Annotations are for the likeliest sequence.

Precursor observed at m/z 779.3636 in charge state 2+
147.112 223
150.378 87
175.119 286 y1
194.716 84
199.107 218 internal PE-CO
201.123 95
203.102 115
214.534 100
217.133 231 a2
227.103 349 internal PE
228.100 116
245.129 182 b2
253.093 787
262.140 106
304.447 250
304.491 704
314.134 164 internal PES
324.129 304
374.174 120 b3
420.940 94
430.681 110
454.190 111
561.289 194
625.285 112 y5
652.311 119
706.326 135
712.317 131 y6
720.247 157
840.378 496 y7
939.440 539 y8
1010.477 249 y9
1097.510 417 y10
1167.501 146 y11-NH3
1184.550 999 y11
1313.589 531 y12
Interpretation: FPESSAVQSSSFER [0.99]
Mods: none; Molecular formula: C67H100N18O25; Error: +1.2 ppm; Backbone bonds with an ion: 9 of 13; Protein match: SAFB-like transcription modulator (SLTM, Q9NWH9); Residues: 779-792; Protein's organism: Homo sapiens; Residues the ladder does not order: F1-P2, S10-E13

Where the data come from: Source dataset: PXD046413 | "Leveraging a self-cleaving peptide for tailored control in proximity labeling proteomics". Organism of origin: Homo sapiens. Recorded for this sample: material: cells; extract: streptavidin pull-down of biotinylated proteins. The protein sample was treated with trypsin for digestion. The spectra were recorded on Q Exactive HF. Fragments with a clear isotope pattern were recalculated as singly charged ions.